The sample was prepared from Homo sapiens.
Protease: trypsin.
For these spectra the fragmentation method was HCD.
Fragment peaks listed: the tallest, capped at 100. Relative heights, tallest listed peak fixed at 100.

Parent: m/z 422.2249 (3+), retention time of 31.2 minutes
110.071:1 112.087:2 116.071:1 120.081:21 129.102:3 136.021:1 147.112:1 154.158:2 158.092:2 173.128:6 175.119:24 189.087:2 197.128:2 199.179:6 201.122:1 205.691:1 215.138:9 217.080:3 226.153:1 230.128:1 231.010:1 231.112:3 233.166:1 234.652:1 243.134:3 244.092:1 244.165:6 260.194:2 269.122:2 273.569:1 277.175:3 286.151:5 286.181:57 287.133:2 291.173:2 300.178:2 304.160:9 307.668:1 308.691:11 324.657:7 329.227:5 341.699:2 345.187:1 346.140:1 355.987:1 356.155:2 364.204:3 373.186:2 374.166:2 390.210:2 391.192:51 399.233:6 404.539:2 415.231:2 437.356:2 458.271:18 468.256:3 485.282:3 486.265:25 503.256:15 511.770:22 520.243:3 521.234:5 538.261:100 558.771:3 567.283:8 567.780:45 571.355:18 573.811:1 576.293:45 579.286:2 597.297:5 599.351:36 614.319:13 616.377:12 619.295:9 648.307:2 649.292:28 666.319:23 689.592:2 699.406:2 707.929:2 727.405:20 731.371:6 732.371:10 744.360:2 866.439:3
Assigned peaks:
y4: 538.261
y3: 391.192
y9-NH3++: 567.780
y9++: 576.293
b5: 599.351
y5-NH3: 649.292
b4: 486.265
y1: 175.119
y5: 666.319
y8++: 511.770
immonium F: 120.081
b6: 727.405
a5: 571.355
a4: 458.271
y8-NH3++: 503.256
a2: 215.138
y2: 304.160
y9-H2O++: 567.283
y5-H2O++: 324.657
b3: 399.233
internal SI-CO: 173.128
y4-NH3: 521.234
y2-H2O: 286.151
b2: 243.134
internal RSIQ: 485.282
internal SE: 217.080
b6++: 364.204
b4-H2O: 468.256
y7: 866.439
b5++: 300.178
y1-NH3: 158.092
y3-NH3: 374.166
y2-NH3: 287.133
y5-H2O: 648.307
y3-H2O: 373.186
b5-H2O++: 291.173
internal SE-CO: 189.087
immonium R-NH3: 112.087
internal SI: 201.122
Candidate: LERSIQFSER - confident
Chemical formula: C54H89N17O18; Theoretical neutral mass: 1263.6571 Da; Precursor error: -3.4 ppm; Share of listed intensity explained: 74%; Cleavages seen: 9 of 9; Measured neutral mass: 1263.653 Da; Stretches of unproven order: none